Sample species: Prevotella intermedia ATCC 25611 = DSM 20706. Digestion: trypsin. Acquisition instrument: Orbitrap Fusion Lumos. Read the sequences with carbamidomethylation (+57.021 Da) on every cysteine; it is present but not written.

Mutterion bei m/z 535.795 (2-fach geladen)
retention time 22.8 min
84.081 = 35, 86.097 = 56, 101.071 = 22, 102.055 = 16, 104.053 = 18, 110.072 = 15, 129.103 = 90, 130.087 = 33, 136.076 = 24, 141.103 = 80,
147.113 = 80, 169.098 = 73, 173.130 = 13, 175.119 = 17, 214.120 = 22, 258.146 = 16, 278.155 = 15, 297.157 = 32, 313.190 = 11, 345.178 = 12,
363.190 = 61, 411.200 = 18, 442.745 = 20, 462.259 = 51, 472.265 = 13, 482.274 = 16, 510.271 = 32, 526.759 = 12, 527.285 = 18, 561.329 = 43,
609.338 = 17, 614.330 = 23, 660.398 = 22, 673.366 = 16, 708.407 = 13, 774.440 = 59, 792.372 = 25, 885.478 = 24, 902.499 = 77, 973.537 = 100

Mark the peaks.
[(147.113, "y1 +K"), (363.190, "y3 +SE"), (462.259, "y4 +V"), (561.329, "y5 +V"), (660.398, "y6 +V"), (774.440, "y7 +N"), (902.499, "y8 +Q"), (973.537, "y9 +A"), (169.098, "b2 +PA"), (297.157, "b3 +Q"), (411.200, "b4 +N"), (510.271, "b5 +V"), (609.338, "b6 +V"), (708.407, "b7 +V"), (129.103, "y1-H2O"), (130.087, "y1-NH3"), (258.146, "y2-H2O"), (345.178, "y3-H2O"), (885.478, "y8-NH3"), (442.745, "y8-H2O++"), (141.103, "a2"), (482.274, "a5"), (527.285, "precursor-NH3++"), (214.120, "int. NV"), (313.190, "int. NVV"), (84.081, "imm. K-NH3"), (101.071, "imm. Q"), (102.055, "imm. E")]

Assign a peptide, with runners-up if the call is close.
1. PAQNVVVSEK (very high)